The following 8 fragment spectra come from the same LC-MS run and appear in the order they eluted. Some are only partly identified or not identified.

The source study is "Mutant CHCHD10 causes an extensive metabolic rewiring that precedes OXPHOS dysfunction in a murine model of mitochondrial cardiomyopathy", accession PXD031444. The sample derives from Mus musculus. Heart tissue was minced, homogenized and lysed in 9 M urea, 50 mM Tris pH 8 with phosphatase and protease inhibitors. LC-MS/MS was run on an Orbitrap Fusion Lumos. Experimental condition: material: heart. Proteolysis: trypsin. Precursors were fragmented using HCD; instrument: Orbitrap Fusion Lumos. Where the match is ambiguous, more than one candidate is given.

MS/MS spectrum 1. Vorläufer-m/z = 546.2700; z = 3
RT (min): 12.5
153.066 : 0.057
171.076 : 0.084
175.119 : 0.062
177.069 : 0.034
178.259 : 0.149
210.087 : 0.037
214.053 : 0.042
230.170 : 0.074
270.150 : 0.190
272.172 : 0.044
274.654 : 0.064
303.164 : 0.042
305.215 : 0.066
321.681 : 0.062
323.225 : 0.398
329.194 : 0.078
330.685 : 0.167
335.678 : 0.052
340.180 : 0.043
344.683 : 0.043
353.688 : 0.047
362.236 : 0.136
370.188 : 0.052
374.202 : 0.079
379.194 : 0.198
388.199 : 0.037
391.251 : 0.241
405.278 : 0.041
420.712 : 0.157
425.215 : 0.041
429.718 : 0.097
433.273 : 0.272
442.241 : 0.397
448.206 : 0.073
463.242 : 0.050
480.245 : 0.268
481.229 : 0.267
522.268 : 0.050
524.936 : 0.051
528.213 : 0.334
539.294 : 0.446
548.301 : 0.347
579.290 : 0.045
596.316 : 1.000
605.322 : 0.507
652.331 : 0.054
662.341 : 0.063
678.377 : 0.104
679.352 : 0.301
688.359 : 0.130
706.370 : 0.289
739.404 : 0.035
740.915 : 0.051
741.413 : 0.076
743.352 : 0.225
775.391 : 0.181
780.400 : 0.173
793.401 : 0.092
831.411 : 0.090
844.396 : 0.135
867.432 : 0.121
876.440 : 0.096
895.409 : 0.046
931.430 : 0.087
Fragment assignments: y(1) (175.119) | y(2) (272.172) | y(3) (329.194) | y(4) (442.241) | y(5) (539.294) | y(5)++ (270.150) | y(6) (596.316) | y(7) (743.352) | y(8) (844.396) | y(9) (931.430) | b(1) (362.236) | b(2) (433.273) | b(3) (548.301) | b(4) (605.322) | b(5) (706.370) | b(6) (793.401) | y(4)-NH3 (425.215) | y(5)-NH3 (522.268) | y(6)-NH3 (579.290) | y(7)-CH4SO (679.352) | y(8)-CH4SO (780.400) | y(9)-CH4SO (867.432) | b(5)-H2O (688.359) | b(6)-H2O (775.391) | b(7)-H2O (876.440) | a(2) (405.278) | a(5) (678.377) | p-CH4SO+++ (524.936) | P(ox)G internal (171.076) | whole tag (305.215)
First choice: (tmtpro)-GADGTSTM(ox)GPP(ox)GPR [90%]

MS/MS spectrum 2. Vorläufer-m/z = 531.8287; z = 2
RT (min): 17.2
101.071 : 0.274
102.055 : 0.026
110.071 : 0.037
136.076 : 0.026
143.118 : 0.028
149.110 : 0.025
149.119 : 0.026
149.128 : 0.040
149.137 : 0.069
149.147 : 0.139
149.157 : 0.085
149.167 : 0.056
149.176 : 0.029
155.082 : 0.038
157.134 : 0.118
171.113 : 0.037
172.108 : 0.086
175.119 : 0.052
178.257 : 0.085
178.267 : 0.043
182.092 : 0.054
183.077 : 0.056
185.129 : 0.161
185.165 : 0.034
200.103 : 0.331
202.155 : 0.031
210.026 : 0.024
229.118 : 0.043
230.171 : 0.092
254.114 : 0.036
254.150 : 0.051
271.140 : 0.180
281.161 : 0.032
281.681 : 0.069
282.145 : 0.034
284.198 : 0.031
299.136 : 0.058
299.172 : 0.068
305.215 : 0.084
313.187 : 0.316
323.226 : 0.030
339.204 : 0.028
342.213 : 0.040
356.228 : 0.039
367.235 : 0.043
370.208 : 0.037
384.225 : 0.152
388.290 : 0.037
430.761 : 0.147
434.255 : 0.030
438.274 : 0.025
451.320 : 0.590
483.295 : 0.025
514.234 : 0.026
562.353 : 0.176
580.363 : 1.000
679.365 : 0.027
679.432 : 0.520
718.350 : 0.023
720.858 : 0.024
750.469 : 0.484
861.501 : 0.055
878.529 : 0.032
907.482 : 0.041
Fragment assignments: y(1) (451.320) | y(2) (580.363) | y(3) (679.432) | y(4) (750.469) | y(5) (878.529) | b(2) (185.129) | b(3) (313.187) | b(4) (384.225) | b(5) (483.295) | y(2)-H2O (562.353) | y(5)-NH3 (861.501) | y(5)-H2O++ (430.761) | a(2) (157.134) | a(4) (356.228) | AV-CO internal (143.118) | AV internal (171.113) | AQ-CO internal (172.108) | AQ internal (200.103) | VE internal (229.118) | AQA internal (271.140) | QAV internal (299.172) | AQAV internal (370.208) | immonium Q (101.071) | immonium E (102.055) | whole tag (305.215)
First choice: IAQAVEK(tmtpro) [95%]

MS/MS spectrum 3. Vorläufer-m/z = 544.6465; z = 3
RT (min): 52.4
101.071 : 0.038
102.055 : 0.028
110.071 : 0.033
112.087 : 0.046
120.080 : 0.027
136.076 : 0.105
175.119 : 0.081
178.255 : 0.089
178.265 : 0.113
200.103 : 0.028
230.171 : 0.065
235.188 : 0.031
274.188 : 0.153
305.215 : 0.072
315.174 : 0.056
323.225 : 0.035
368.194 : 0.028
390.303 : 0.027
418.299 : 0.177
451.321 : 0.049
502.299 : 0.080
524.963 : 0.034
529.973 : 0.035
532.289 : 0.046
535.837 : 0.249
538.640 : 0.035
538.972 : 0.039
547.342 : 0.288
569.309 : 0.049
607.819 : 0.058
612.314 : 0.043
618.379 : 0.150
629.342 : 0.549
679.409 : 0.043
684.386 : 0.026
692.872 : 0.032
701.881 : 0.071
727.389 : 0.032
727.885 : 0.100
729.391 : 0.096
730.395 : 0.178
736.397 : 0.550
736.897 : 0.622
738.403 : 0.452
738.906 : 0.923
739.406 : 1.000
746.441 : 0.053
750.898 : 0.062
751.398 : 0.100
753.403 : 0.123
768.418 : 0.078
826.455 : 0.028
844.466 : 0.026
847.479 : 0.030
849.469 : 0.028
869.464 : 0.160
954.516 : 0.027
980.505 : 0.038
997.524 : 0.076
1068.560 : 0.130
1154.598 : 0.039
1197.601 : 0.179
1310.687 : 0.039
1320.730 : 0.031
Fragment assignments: y(1) (175.119) | y(4) (532.289) | y(5) (629.342) | y(5)++ (315.174) | y(10)++ (607.819) | b(1) (418.299) | b(2) (547.342) | b(3) (618.379) | b(4) (746.441) | b(5) (847.479) | b(6)++ (502.299) | y(3)-NH3 (368.194) | y(5)-NH3 (612.314) | y(6)-NH3 (768.418) | y(7)-NH3 (869.464) | y(8)-NH3 (997.524) | y(9)-NH3 (1068.560) | y(10)-NH3 (1197.601) | a(1) (390.303) | p-H2O+++ (538.640) | p-NH3+++ (538.972) | immonium Q (101.071) | immonium E (102.055) | immonium R-NH3 (112.087) | immonium F (120.080) | whole tag (305.215)
First choice: (tmtpro)-LEAQTRPFD(-h2o)IR [85%]

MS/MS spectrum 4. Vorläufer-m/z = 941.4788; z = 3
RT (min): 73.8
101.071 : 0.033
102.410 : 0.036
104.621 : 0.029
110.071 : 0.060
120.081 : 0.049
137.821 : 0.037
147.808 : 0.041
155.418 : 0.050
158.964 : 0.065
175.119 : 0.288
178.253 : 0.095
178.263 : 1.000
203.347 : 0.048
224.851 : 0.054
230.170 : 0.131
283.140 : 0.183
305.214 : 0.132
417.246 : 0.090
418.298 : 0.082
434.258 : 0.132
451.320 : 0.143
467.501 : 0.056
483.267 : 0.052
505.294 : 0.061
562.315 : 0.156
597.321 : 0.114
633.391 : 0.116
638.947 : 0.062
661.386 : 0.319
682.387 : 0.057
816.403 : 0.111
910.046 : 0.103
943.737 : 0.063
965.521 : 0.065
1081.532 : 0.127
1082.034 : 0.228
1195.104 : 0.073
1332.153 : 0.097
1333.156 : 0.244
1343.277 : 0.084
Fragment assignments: nothing assigned
First choice: not identified

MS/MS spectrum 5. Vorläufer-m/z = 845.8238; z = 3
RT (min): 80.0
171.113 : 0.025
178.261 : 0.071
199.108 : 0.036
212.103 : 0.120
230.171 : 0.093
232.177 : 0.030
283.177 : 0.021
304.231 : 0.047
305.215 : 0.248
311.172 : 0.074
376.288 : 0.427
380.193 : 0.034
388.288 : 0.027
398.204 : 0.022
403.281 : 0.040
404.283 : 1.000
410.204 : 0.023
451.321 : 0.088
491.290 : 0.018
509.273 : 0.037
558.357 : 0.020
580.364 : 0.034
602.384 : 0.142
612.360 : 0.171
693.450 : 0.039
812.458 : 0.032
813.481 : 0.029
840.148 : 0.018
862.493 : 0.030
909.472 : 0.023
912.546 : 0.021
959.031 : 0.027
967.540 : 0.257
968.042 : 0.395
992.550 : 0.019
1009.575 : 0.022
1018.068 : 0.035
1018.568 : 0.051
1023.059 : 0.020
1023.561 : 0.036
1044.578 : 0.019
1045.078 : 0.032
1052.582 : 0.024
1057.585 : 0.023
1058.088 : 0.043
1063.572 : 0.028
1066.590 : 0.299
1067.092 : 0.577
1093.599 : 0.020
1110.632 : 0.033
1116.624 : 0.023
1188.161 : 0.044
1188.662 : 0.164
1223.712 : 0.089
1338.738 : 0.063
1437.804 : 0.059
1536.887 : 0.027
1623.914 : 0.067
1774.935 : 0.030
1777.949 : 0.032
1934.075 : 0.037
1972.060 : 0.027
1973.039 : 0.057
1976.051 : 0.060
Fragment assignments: y(1) (451.321) | y(2) (580.364) | y(3) (693.450) | y(5) (1009.575) | y(6) (1110.632) | y(7) (1223.712) | y(7)++ (612.360) | y(8) (1338.738) | y(9) (1437.804) | y(10) (1536.887) | y(11) (1623.914) | y(11)++ (812.458) | y(14) (1934.075) | y(14)++ (967.540) | y(15)++ (1018.068) | y(16)++ (1066.590) | b(1) (404.283) | b(3) (602.384) | b(5) (813.481) | b(6) (912.546) | y(5)-NH3 (992.550) | y(6)-NH3 (1093.599) | y(14)-NH3++ (959.031) | y(16)-H2O++ (1057.585) | a(1) (376.288) | p-NH3+++ (840.148) | PT-CO internal (171.113) | PT internal (199.108) | PN internal (212.103) | PNV internal (311.172) | PNVS internal (398.204) | PTPN internal (410.204) | PTPNV internal (509.273) | whole tag (305.215) | y(14)++ isotope (968.042) | y(15)++ isotope (1018.568) | y(16)-H2O++ isotope (1058.088) | y(16)++ isotope (1067.092)
First choice: (tmtpro)-VPTPNVSVVDLTC(cam)RLEK(tmtpro) [99%]

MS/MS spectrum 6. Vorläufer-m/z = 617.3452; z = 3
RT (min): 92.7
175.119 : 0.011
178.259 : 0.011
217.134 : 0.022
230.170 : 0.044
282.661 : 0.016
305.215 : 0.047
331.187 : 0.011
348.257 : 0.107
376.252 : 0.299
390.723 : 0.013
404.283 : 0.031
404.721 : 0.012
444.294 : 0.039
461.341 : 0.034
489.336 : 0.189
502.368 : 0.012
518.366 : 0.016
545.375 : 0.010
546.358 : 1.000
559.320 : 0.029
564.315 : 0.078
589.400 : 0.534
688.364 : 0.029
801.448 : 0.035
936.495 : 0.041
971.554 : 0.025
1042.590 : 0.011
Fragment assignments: y(1) (175.119) | y(4) (444.294) | y(5) (559.320) | y(6) (688.364) | y(7) (801.448) | y(9) (971.554) | y(10) (1042.590) | b(1) (404.283) | b(2) (564.315) | b(6) (936.495) | whole tag (305.215)
First choice: (tmtpro)-VC(cam)PFAGILEN(deam)GIVR [90%]

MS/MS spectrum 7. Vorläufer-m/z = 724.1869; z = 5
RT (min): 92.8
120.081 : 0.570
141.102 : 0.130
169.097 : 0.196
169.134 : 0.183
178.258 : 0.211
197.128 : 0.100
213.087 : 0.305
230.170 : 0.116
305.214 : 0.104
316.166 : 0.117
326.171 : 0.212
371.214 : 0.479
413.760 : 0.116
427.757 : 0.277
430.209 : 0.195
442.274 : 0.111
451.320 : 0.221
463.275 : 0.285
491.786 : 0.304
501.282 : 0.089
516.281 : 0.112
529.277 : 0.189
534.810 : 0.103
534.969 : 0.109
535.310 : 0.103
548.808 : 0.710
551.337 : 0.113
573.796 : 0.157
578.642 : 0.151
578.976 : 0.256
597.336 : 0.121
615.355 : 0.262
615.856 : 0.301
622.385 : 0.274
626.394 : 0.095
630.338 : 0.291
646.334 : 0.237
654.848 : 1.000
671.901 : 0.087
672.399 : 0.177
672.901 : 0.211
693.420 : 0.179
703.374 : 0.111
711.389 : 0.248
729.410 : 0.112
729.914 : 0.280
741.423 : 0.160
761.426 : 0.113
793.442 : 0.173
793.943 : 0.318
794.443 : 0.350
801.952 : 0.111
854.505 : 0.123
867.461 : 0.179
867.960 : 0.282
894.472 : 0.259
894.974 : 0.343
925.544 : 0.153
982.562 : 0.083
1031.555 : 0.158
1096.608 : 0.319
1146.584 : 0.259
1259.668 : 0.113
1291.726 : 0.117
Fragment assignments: y(12)++ (894.974) | b(8) (1031.555) | b(9) (1146.584) | b(10) (1259.668) | immonium F (120.081) | whole tag (305.214)
First choice: (tmtpro)-SSAVSPTPDITSEPPGYIYSSNFHAVK(tmtpro)R picked at isotope +1 [35%]

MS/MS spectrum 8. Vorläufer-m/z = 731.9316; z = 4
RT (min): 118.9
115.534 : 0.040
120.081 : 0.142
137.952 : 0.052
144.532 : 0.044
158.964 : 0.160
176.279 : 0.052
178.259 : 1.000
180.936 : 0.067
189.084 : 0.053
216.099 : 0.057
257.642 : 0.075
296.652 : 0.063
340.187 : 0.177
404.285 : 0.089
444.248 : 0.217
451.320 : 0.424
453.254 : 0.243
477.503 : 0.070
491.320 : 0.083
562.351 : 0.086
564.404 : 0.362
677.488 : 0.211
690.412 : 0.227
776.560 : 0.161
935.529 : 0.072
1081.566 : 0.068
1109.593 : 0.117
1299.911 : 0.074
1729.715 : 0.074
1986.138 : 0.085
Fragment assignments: y(1) (451.320) | y(2) (564.404) | y(3) (677.488) | y(4) (776.560) | b(1) (404.285) | b(2) (491.320) | b(3) (562.351) | b(4) (690.412) | b(8) (1109.593) | NT internal (216.099) | EPL internal (340.187) | immonium F (120.081)
First choice: (tmtpro)-VSAQNTFGISEPLEVASIVIIK(tmtpro) picked at isotope +1 [90%]